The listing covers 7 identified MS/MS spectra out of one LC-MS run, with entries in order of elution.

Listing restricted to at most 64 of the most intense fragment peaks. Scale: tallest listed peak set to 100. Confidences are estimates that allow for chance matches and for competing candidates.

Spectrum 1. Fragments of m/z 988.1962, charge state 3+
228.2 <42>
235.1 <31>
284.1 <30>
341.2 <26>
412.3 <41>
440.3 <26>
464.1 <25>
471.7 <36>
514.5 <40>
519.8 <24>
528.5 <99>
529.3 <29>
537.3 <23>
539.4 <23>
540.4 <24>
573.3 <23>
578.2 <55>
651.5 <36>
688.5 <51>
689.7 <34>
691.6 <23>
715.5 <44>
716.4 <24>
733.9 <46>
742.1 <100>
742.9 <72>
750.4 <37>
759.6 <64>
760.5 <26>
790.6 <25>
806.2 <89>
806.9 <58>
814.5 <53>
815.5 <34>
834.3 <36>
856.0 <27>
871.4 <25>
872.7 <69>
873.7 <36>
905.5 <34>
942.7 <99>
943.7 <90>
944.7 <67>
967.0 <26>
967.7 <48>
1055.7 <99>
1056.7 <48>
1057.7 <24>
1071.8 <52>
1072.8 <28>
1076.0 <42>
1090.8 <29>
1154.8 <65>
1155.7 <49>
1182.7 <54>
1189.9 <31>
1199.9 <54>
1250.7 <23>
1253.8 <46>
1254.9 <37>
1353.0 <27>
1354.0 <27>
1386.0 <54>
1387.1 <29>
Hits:
* SM[Oxidation]TQHNVGALVVVKPGEQQALAGIITER, 99%
Share of listed intensity explained: 60%
Cleavages seen: 16 of 27
Annotation:
228.2 <42> unassigned
235.1 <31> unassigned
284.1 <30> unassigned
341.2 <26> unassigned
412.3 <41> unassigned
440.3 <26> unassigned
464.1 <25> unassigned
471.7 <36> unassigned
514.5 <40> unassigned
519.8 <24> unassigned
528.5 <99> b10^2
529.3 <29> unassigned
537.3 <23> unassigned
539.4 <23> unassigned
540.4 <24> unassigned
573.3 <23> a5
578.2 <55> b11^2
651.5 <36> unassigned
688.5 <51> y6
689.7 <34> unassigned
691.6 <23> unassigned
715.5 <44> b6
716.4 <24> b6 iso1
733.9 <46> unassigned
742.1 <100> y14^2
742.9 <72> unassigned
750.4 <37> y22^3
759.6 <64> y7
760.5 <26> y7 iso1
790.6 <25> unassigned
806.2 <89> y15^2
806.9 <58> unassigned
814.5 <53> b7
815.5 <34> b7 iso1
834.3 <36> unassigned
856.0 <27> unassigned
871.4 <25> b8
872.7 <69> y8
873.7 <36> y8 iso1
905.5 <34> y17^2
942.7 <99> b9
943.7 <90> y9
944.7 <67> y9 iso1
967.0 <26> unassigned
967.7 <48> unassigned
1055.7 <99> b10
1056.7 <48> b10 iso1
1057.7 <24> unassigned
1071.8 <52> y10
1072.8 <28> y10 iso1
1076.0 <42> unassigned
1090.8 <29> unassigned
1154.8 <65> b11
1155.7 <49> b11 iso1
1182.7 <54> unassigned
1189.9 <31> unassigned
1199.9 <54> y11
1250.7 <23> y24^2
1253.8 <46> b12
1254.9 <37> b12 iso1
1353.0 <27> unassigned
1354.0 <27> unassigned
1386.0 <54> y13 or b27-H2O^2
1387.1 <29> unassigned

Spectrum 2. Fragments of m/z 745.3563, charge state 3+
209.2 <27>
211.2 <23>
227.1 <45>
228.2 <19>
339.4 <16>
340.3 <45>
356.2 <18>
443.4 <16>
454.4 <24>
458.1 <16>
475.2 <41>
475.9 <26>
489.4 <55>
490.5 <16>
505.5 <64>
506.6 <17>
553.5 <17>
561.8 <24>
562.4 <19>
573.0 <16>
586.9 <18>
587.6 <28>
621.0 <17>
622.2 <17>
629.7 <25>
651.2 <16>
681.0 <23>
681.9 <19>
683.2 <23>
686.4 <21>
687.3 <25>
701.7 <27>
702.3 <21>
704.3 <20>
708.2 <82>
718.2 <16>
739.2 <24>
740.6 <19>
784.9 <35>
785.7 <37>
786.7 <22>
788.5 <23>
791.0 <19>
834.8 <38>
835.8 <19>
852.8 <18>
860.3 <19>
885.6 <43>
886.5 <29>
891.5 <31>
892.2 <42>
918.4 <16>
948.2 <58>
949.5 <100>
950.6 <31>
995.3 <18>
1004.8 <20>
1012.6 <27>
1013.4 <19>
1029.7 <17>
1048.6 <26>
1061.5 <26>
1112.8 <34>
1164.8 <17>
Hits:
* LPELNVFGHDYPTM[Oxidation]DGSAVR, 99%
Share of listed intensity explained: 31%
Cleavages seen: 8 of 19
From protein: Bifunctional UDP-glucose 4-epimerase and UDP-xylose 4-epimerase 3 (UGE3, Q8LDN8)
Annotation:
209.2 <27> unassigned
211.2 <23> b2
227.1 <45> unassigned
228.2 <19> unassigned
339.4 <16> unassigned
340.3 <45> b3
356.2 <18> unassigned
443.4 <16> unassigned
454.4 <24> unassigned
458.1 <16> unassigned
475.2 <41> unassigned
475.9 <26> unassigned
489.4 <55> y5
490.5 <16> y5 iso1
505.5 <64> unassigned
506.6 <17> unassigned
553.5 <17> unassigned
561.8 <24> b10^2
562.4 <19> unassigned
573.0 <16> unassigned
586.9 <18> unassigned
587.6 <28> unassigned
621.0 <17> unassigned
622.2 <17> unassigned
629.7 <25> unassigned
651.2 <16> unassigned
681.0 <23> unassigned
681.9 <19> unassigned
683.2 <23> y12^2 or b12-H2O^2
686.4 <21> unassigned
687.3 <25> unassigned
701.7 <27> unassigned
702.3 <21> unassigned
704.3 <20> unassigned
708.2 <82> unassigned
718.2 <16> unassigned
739.2 <24> unassigned
740.6 <19> unassigned
784.9 <35> y14^2
785.7 <37> unassigned
786.7 <22> unassigned
788.5 <23> unassigned
791.0 <19> unassigned
834.8 <38> y15^2
835.8 <19> unassigned
852.8 <18> unassigned
860.3 <19> unassigned
885.6 <43> unassigned
886.5 <29> unassigned
891.5 <31> y16^2
892.2 <42> unassigned
918.4 <16> unassigned
948.2 <58> y17^2
949.5 <100> y9
950.6 <31> y9 iso1
995.3 <18> unassigned
1004.8 <20> unassigned
1012.6 <27> y18^2
1013.4 <19> unassigned
1029.7 <17> unassigned
1048.6 <26> unassigned
1061.5 <26> unassigned
1112.8 <34> y10
1164.8 <17> unassigned

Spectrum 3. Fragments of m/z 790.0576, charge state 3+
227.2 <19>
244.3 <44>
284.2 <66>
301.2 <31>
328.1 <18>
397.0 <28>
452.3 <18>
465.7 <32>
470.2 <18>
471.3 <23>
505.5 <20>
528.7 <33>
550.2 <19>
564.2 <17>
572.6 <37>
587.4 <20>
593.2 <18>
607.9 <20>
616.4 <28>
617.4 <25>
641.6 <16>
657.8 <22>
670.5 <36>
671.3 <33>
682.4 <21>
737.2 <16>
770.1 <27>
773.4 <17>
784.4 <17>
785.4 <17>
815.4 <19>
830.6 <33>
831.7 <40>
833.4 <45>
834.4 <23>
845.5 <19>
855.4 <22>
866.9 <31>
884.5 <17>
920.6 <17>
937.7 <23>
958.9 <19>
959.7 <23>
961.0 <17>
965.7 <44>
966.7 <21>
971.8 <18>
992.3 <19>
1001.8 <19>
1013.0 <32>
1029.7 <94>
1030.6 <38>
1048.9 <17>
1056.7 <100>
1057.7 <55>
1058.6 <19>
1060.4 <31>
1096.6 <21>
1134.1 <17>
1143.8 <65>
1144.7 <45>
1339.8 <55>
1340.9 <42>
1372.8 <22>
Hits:
* GQHM[Oxidation]FESPVPVSPETIGAMLPK, 99%
Share of listed intensity explained: 48%
Cleavages seen: 10 of 21
Annotation:
227.2 <19> unassigned
244.3 <44> y2
284.2 <66> unassigned
301.2 <31> unassigned
328.1 <18> unassigned
397.0 <28> unassigned
452.3 <18> b4-H2O
465.7 <32> b8^2
470.2 <18> b4
471.3 <23> unassigned
505.5 <20> unassigned
528.7 <33> unassigned
550.2 <19> unassigned
564.2 <17> unassigned
572.6 <37> y11^2
587.4 <20> unassigned
593.2 <18> unassigned
607.9 <20> unassigned
616.4 <28> y6
617.4 <25> unassigned
641.6 <16> unassigned
657.8 <22> unassigned
670.5 <36> y13^2
671.3 <33> unassigned
682.4 <21> unassigned
737.2 <16> unassigned
770.1 <27> b14^2
773.4 <17> unassigned
784.4 <17> prec-H2O^3
785.4 <17> unassigned
815.4 <19> b7-H2O
830.6 <33> y8
831.7 <40> unassigned
833.4 <45> b7
834.4 <23> b7 iso1
845.5 <19> unassigned
855.4 <22> unassigned
866.9 <31> unassigned
884.5 <17> unassigned
920.6 <17> unassigned
937.7 <23> unassigned
958.9 <19> unassigned
959.7 <23> y9
961.0 <17> unassigned
965.7 <44> unassigned
966.7 <21> unassigned
971.8 <18> unassigned
992.3 <19> unassigned
1001.8 <19> unassigned
1013.0 <32> unassigned
1029.7 <94> b9
1030.6 <38> b9 iso1
1048.9 <17> unassigned
1056.7 <100> y10
1057.7 <55> y10 iso1
1058.6 <19> unassigned
1060.4 <31> unassigned
1096.6 <21> unassigned
1134.1 <17> unassigned
1143.8 <65> y11
1144.7 <45> y11 iso1
1339.8 <55> y13
1340.9 <42> y13 iso1
1372.8 <22> unassigned

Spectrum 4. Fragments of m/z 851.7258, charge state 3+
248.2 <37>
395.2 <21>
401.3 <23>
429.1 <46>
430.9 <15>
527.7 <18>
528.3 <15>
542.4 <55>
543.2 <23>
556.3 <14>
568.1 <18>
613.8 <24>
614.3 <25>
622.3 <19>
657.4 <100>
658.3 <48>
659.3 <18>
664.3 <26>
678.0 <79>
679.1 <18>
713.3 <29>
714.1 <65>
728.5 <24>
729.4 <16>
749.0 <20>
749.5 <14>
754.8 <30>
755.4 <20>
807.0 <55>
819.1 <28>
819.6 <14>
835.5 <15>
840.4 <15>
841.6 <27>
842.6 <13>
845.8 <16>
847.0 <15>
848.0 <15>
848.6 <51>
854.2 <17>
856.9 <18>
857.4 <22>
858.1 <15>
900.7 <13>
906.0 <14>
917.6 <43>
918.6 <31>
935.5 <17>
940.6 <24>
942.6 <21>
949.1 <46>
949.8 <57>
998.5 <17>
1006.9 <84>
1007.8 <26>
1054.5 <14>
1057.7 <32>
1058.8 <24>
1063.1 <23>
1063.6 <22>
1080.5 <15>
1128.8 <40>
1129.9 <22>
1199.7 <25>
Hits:
* SGFHIDPYHGDQAADTLADFFTK, 99%
Share of listed intensity explained: 51%
Cleavages seen: 14 of 22
Annotation:
248.2 <37> y2
395.2 <21> y3
401.3 <23> a4
429.1 <46> unassigned
430.9 <15> unassigned
527.7 <18> unassigned
528.3 <15> unassigned
542.4 <55> y4 or b5
543.2 <23> unassigned
556.3 <14> unassigned
568.1 <18> unassigned
613.8 <24> b11^2
614.3 <25> unassigned
622.3 <19> unassigned
657.4 <100> y5 or b6
658.3 <48> unassigned
659.3 <18> unassigned
664.3 <26> unassigned
678.0 <79> b12^2
679.1 <18> unassigned
713.3 <29> unassigned
714.1 <65> unassigned
728.5 <24> y6
729.4 <16> unassigned
749.0 <20> b14^2
749.5 <14> unassigned
754.8 <30> y20^3
755.4 <20> unassigned
807.0 <55> unassigned
819.1 <28> y15^2
819.6 <14> unassigned
835.5 <15> unassigned
840.4 <15> unassigned
841.6 <27> y7
842.6 <13> y7 iso1
845.8 <16> unassigned
847.0 <15> unassigned
848.0 <15> unassigned
848.6 <51> unassigned
854.2 <17> unassigned
856.9 <18> b16^2
857.4 <22> unassigned
858.1 <15> unassigned
900.7 <13> y16^2
906.0 <14> unassigned
917.6 <43> b8
918.6 <31> b8 iso1
935.5 <17> unassigned
940.6 <24> unassigned
942.6 <21> y8
949.1 <46> y17^2 or b18^2
949.8 <57> unassigned
998.5 <17> unassigned
1006.9 <84> y18^2 or b19^2
1007.8 <26> unassigned
1054.5 <14> b9
1057.7 <32> y9
1058.8 <24> y9 iso1
1063.1 <23> y19^2
1063.6 <22> unassigned
1080.5 <15> unassigned
1128.8 <40> y10
1129.9 <22> y10 iso1
1199.7 <25> y11

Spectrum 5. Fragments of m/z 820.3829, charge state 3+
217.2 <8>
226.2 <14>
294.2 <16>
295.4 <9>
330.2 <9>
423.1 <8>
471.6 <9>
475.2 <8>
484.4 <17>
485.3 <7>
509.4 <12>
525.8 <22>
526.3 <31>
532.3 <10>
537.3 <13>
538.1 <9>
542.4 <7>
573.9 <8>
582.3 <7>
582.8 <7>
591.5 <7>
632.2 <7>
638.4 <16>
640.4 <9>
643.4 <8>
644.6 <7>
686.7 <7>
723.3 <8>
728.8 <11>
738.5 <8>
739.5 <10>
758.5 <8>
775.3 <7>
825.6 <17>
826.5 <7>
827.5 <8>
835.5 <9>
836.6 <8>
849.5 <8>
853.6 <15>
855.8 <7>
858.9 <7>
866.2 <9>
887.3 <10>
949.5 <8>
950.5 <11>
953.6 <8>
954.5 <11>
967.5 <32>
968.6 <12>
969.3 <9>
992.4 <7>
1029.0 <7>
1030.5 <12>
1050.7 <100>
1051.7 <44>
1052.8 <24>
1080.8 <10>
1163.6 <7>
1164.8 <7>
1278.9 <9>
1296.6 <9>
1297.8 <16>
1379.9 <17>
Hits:
* TPFYESQNLTDLPQSWEEFK, 99%
Share of listed intensity explained: 47%
Cleavages seen: 13 of 19
Annotation:
217.2 <8> unassigned
226.2 <14> unassigned
294.2 <16> y2
295.4 <9> unassigned
330.2 <9> unassigned
423.1 <8> unassigned
471.6 <9> unassigned
475.2 <8> unassigned
484.4 <17> unassigned
485.3 <7> unassigned
509.4 <12> b4
525.8 <22> unassigned
526.3 <31> unassigned
532.3 <10> unassigned
537.3 <13> unassigned
538.1 <9> unassigned
542.4 <7> unassigned
573.9 <8> unassigned
582.3 <7> unassigned
582.8 <7> unassigned
591.5 <7> b10^2
632.2 <7> unassigned
638.4 <16> b5
640.4 <9> unassigned
643.4 <8> unassigned
644.6 <7> unassigned
686.7 <7> unassigned
723.3 <8> unassigned
728.8 <11> unassigned
738.5 <8> y5
739.5 <10> unassigned
758.5 <8> unassigned
775.3 <7> unassigned
825.6 <17> y6
826.5 <7> y6 iso1
827.5 <8> unassigned
835.5 <9> b7-H2O
836.6 <8> unassigned
849.5 <8> unassigned
853.6 <15> b7
855.8 <7> unassigned
858.9 <7> unassigned
866.2 <9> unassigned
887.3 <10> unassigned
949.5 <8> b8-H2O
950.5 <11> b8-NH3
953.6 <8> y7
954.5 <11> b16^2
967.5 <32> b8
968.6 <12> b8 iso1
969.3 <9> unassigned
992.4 <7> unassigned
1029.0 <7> unassigned
1030.5 <12> unassigned
1050.7 <100> y8
1051.7 <44> y8 iso1
1052.8 <24> unassigned
1080.8 <10> b9
1163.6 <7> unassigned
1164.8 <7> unassigned
1278.9 <9> y10
1296.6 <9> b11
1297.8 <16> unassigned
1379.9 <17> y11

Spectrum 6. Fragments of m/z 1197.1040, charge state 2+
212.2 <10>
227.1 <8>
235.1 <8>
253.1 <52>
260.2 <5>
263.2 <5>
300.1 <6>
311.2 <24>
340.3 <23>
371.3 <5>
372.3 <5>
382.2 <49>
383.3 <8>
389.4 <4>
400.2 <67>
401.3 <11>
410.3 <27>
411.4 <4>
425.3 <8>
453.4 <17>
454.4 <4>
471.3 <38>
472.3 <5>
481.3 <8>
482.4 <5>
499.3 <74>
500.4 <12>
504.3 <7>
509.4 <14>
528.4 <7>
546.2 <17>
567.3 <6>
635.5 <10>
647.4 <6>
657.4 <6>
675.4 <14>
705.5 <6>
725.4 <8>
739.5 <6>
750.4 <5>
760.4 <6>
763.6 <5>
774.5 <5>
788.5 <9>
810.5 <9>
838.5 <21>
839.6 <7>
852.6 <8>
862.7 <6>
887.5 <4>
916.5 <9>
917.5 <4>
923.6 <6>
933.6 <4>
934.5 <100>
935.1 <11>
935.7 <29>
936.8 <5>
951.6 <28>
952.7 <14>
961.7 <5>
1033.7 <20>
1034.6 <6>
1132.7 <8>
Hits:
* HDFVPELIPNVVVPSDMDELK, 99%
Share of listed intensity explained: 65%
Cleavages seen: 14 of 20
Annotation:
212.2 <10> unassigned
227.1 <8> unassigned
235.1 <8> b2-H2O
253.1 <52> b2
260.2 <5> y2
263.2 <5> unassigned
300.1 <6> unassigned
311.2 <24> unassigned
340.3 <23> unassigned
371.3 <5> y3-H2O
372.3 <5> unassigned
382.2 <49> b3-H2O
383.3 <8> b3-H2O iso1
389.4 <4> y3
400.2 <67> b3
401.3 <11> b3 iso1
410.3 <27> unassigned
411.4 <4> unassigned
425.3 <8> unassigned
453.4 <17> unassigned
454.4 <4> unassigned
471.3 <38> a4
472.3 <5> unassigned
481.3 <8> b4-H2O
482.4 <5> unassigned
499.3 <74> b4
500.4 <12> b4 iso1
504.3 <7> y4
509.4 <14> unassigned
528.4 <7> unassigned
546.2 <17> unassigned
567.3 <6> unassigned
635.5 <10> y5
647.4 <6> unassigned
657.4 <6> unassigned
675.4 <14> unassigned
705.5 <6> unassigned
725.4 <8> b6
739.5 <6> unassigned
750.4 <5> y6
760.4 <6> unassigned
763.6 <5> unassigned
774.5 <5> unassigned
788.5 <9> unassigned
810.5 <9> a7
838.5 <21> b7
839.6 <7> b7 iso1
852.6 <8> unassigned
862.7 <6> unassigned
887.5 <4> unassigned
916.5 <9> y8-H2O
917.5 <4> unassigned
923.6 <6> a8
933.6 <4> b8-H2O
934.5 <100> y8
935.1 <11> unassigned
935.7 <29> unassigned
936.8 <5> unassigned
951.6 <28> b8
952.7 <14> b8 iso1
961.7 <5> unassigned
1033.7 <20> y9
1034.6 <6> y9 iso1
1132.7 <8> y10

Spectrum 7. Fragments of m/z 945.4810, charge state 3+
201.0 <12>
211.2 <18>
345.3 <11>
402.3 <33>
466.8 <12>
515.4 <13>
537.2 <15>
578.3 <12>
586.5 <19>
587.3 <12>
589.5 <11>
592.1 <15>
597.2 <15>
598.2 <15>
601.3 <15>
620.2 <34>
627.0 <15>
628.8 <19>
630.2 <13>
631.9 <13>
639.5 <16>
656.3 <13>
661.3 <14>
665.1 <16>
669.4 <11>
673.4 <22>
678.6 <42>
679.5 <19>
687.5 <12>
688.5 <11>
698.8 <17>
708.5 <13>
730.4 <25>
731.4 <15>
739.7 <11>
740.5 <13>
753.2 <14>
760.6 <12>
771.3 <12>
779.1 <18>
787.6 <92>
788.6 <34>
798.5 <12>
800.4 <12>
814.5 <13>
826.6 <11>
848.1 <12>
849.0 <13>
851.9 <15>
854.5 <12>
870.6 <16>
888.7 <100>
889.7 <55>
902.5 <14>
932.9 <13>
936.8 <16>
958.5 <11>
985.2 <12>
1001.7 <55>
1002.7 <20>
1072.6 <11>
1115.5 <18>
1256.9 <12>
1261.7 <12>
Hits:
* NTGNDGGGSGGVVTTVLSM[Oxidation]LLTGGSAIGGLR, 90%
Share of listed intensity explained: 46%
Cleavages seen: 11 of 30
Annotation:
201.0 <12> unassigned
211.2 <18> unassigned
345.3 <11> y3
402.3 <33> y4
466.8 <12> unassigned
515.4 <13> y5
537.2 <15> unassigned
578.3 <12> unassigned
586.5 <19> y6
587.3 <12> unassigned
589.5 <11> unassigned
592.1 <15> unassigned
597.2 <15> unassigned
598.2 <15> unassigned
601.3 <15> unassigned
620.2 <34> unassigned
627.0 <15> unassigned
628.8 <19> unassigned
630.2 <13> unassigned
631.9 <13> unassigned
639.5 <16> unassigned
656.3 <13> b8-NH3
661.3 <14> unassigned
665.1 <16> unassigned
669.4 <11> unassigned
673.4 <22> y7
678.6 <42> b16-H2O^2
679.5 <19> unassigned
687.5 <12> b16^2
688.5 <11> unassigned
698.8 <17> unassigned
708.5 <13> unassigned
730.4 <25> y8
731.4 <15> unassigned
739.7 <11> unassigned
740.5 <13> unassigned
753.2 <14> unassigned
760.6 <12> unassigned
771.3 <12> unassigned
779.1 <18> unassigned
787.6 <92> y9
788.6 <34> y9 iso1
798.5 <12> unassigned
800.4 <12> unassigned
814.5 <13> unassigned
826.6 <11> unassigned
848.1 <12> unassigned
849.0 <13> unassigned
851.9 <15> unassigned
854.5 <12> unassigned
870.6 <16> y10-H2O
888.7 <100> y10
889.7 <55> y10 iso1
902.5 <14> unassigned
932.9 <13> unassigned
936.8 <16> unassigned
958.5 <11> unassigned
985.2 <12> unassigned
1001.7 <55> y11
1002.7 <20> y11 iso1
1072.6 <11> unassigned
1115.5 <18> unassigned
1256.9 <12> unassigned
1261.7 <12> y13

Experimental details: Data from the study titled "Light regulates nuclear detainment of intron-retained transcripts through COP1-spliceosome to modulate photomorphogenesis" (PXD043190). Taxonomy: Arabidopsis thaliana. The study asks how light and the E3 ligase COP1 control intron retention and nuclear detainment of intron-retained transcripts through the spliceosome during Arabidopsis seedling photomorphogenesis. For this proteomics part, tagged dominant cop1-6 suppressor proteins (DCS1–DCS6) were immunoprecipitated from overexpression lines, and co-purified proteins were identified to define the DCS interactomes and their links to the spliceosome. The sample: genotype: DCS4 overexpression (Flag tag); treatment: immunoprecipitation bait DCS4 (Flag tag). Digestion enzyme: trypsin. The fragmentation method was HCD, and the measurements were made on Orbitrap Fusion. Fragment masses are of low resolution, good to about 0.5 m/z.